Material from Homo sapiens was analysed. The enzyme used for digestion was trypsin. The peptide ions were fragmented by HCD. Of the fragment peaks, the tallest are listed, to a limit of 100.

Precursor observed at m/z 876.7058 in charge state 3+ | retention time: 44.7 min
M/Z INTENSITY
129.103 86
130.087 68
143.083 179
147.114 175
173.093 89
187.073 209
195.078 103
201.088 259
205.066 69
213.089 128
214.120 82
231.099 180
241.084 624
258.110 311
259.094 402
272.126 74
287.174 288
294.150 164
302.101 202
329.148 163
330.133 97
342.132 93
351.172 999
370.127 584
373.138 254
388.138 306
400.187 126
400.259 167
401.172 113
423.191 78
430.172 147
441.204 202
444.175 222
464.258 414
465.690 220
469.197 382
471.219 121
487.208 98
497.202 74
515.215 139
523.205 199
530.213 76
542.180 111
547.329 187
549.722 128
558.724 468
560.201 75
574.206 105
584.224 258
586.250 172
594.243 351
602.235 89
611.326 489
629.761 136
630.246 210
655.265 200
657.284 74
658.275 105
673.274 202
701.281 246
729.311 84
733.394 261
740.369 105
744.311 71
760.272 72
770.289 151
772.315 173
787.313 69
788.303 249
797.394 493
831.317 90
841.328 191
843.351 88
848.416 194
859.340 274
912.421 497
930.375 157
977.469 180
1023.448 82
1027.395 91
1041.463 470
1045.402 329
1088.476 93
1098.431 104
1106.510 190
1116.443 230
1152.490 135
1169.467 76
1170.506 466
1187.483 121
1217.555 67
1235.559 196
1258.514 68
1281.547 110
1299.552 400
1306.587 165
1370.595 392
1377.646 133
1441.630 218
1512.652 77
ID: EEEVDADAADAAAAEEEDGEFLGM(ox)K
Confidence: 0.99
Modifications: oxidation on M24
Chemical formula: C107H162N26O49S
Calculated mass: 2627.0705 Da
Mass error: +9.5 ppm
Share of listed intensity explained: 75%
Source protein: Protein YIPF3 (YIPF3, Q9GZM5)
Residues: 59-83
Organism: Homo sapiens
Order taken from the database: none
Ions assigned:
147.114 y1
294.150 y2
351.172 y3
464.258 y4
611.326 y5
740.369 y6
797.394 y7
912.421 y8
1041.463 y9
1170.506 y10
1299.552 y11
1370.595 y12
1441.630 y13
1512.652 y14
259.094 b2
388.138 b3
487.208 b4
602.235 b5
673.274 b6
788.303 b7
859.340 b8
930.375 b9
1045.402 b10
1116.443 b11
1187.483 b12
1258.514 b13
129.103 y1-H2O
130.087 y1-NH3
287.174 y3-CH4SO
400.259 y4-CH4SO
547.329 y5-CH4SO
733.394 y7-CH4SO
848.416 y8-CH4SO
977.469 y9-CH4SO
1023.448 y9-H2O
1106.510 y10-CH4SO
1152.490 y10-H2O
1235.559 y11-CH4SO
1281.547 y11-H2O
1306.587 y12-CH4SO
241.084 b2-H2O
370.127 b3-H2O
469.197 b4-H2O
584.224 b5-H2O
655.265 b6-H2O
770.289 b7-H2O
841.328 b8-H2O
1027.395 b10-H2O
1098.431 b11-H2O
1169.467 b12-H2O
231.099 a2
143.083 int. AA
173.093 int. AE-CO
187.073 int. DA
201.088 int. AE
205.066 int. GM(ox)
214.120 int. AAA
258.110 int. ADA
272.126 int. AAE
302.101 int. DAD
329.148 int. ADAA
330.133 int. AEE
373.138 int. DADA
401.172 int. VDAD